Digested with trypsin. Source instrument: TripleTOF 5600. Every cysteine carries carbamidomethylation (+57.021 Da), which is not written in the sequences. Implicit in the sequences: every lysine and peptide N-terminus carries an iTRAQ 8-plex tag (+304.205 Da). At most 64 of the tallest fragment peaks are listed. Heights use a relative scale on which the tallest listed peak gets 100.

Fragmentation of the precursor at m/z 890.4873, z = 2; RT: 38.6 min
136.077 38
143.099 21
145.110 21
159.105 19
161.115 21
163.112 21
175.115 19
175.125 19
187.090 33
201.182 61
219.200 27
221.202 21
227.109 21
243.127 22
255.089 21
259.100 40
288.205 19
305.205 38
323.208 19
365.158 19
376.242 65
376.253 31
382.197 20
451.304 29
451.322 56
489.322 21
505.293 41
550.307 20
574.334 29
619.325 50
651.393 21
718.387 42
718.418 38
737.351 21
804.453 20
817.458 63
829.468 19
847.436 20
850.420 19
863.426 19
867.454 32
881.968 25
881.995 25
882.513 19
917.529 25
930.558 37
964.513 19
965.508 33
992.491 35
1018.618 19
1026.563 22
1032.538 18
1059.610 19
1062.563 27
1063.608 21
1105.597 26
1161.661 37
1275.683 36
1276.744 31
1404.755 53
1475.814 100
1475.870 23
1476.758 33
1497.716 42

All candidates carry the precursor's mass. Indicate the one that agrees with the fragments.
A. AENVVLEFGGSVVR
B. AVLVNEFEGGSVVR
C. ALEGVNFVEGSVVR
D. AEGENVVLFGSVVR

Final answer: A, AENVVLEFGGSVVR.

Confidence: secure, 99%
What each peak is:
ion	m/z
b1	376.25
b2	505.29
y6	574.33
b3	619.33
b4	718.42
b5	817.46
precursor-NH3^2	882.00
b6	930.56
b7	1059.61
y11	1161.66
y12	1275.68
y13	1404.76